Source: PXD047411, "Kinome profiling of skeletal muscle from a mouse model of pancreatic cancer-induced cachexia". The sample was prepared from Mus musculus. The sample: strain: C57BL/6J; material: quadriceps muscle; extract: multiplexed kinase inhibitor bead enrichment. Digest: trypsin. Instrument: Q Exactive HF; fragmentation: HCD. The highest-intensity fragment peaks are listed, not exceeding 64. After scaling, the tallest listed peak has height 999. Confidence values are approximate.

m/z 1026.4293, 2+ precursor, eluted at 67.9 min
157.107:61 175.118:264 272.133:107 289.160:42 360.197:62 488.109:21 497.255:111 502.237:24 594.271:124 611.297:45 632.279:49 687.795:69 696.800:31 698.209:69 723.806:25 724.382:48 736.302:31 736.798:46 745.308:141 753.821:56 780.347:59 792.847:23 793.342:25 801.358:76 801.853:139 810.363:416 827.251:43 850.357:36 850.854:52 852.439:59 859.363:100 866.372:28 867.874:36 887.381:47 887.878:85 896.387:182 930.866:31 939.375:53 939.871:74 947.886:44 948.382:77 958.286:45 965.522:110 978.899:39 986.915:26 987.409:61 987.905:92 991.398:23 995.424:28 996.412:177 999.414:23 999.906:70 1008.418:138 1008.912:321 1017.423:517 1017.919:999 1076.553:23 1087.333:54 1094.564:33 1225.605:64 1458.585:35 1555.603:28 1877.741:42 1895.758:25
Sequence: not identified